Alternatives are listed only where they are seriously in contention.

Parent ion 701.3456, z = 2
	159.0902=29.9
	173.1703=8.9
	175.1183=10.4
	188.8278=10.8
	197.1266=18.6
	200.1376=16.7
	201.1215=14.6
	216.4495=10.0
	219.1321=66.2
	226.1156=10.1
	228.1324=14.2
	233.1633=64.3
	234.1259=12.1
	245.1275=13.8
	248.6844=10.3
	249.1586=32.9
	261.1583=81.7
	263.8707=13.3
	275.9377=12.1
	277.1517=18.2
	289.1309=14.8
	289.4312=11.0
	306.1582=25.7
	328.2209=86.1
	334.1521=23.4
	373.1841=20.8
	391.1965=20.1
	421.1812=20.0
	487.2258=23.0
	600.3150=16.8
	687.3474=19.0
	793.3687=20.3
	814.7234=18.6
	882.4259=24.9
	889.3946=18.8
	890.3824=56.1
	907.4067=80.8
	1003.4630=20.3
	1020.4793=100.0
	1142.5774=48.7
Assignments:
ion	m/z
y2	219.1321
b2	334.1521
b3	421.1812
b7	793.3687
b8	907.4067
b9	1020.4793
y2-H2O	201.1215
b8-H2O	889.3946
b8-NH3	890.3824
b9-NH3	1003.4630
a2	306.1582
NL-CO internal	200.1376
NL internal	228.1324
PF internal	245.1275
LY-CO internal	249.1586
LY internal	277.1517
PFGA internal	373.1841
NLY internal	391.1965
PFGAN internal	487.2258
imm W	159.0902
Leading candidate: WFSPFGANLYLS [almost certain, 99%]
Modified residues: none | Elemental formula: C70H92N14O17 | Calculated monoisotopic mass: 1400.6765 Da | Precursor error: +0.1 ppm | Neutral mass: 1400.677 Da | Order taken from the database: W1-F2, P4-A7, L11-S12

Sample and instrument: Sample organism: Homo sapiens. Recorded for this sample: strain: HCT116; material: cells; treatment: doxorubicin and biotin; dose: doxorubicin 1 µM; biotin 50 µM; time: 24 h; medium: McCoy's 5A with dialyzed FBS; extract: streptavidin enrichment of biotinylated proteins. Digestion of the proteins employed trypsin. Acquired on Q Exactive. Where isotope peaks gave a fragment's charge, it was converted to its singly charged m/z.